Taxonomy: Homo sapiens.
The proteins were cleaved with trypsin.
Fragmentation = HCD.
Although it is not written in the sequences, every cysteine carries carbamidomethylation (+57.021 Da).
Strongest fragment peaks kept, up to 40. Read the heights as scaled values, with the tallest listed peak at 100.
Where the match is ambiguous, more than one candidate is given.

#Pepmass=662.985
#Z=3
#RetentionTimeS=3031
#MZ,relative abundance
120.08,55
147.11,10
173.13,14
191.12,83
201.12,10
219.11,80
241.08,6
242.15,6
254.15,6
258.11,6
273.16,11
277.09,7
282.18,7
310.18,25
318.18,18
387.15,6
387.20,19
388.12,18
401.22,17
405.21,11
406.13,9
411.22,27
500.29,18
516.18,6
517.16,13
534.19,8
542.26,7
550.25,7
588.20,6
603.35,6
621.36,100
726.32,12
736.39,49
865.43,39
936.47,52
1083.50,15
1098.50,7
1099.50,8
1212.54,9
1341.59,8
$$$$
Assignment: AFVSIQEEM(ox)AEDPLTYK [confident]
PTMs: oxidation on M9
Chemical formula: C88H135N19O31S
Calculated monoisotopic mass: 1985.9292 Da
Share of listed intensity explained: 89%
Bonds covered: 13 of 16
Species: Homo sapiens
Ion assignments: [(147.11, "y(1)"), (310.18, "y(2)"), (411.22, "y(3)"), (621.36, "y(5)"), (736.39, "y(6)"), (865.43, "y(7)"), (936.47, "y(8)"), (1083.50, "y(9)"), (542.26, "y(9)++"), (1212.54, "y(10)"), (1341.59, "y(11)"), (219.11, "b(2)"), (318.18, "b(3)"), (405.21, "b(4)"), (603.35, "y(5)-H2O"), (726.32, "y(12)-H2O++"), (387.20, "b(4)-H2O"), (500.29, "b(5)-H2O"), (191.12, "a(2)"), (173.13, "SI-CO internal"), (201.12, "SI internal"), (242.15, "IQ internal"), (258.11, "QE internal"), (277.09, "EM(ox) internal"), (387.15, "QEE internal"), (388.12, "EEM(ox)-H2O internal"), (406.13, "EEM(ox) internal"), (534.19, "QEEM(ox) internal"), (120.08, "Imm-F")]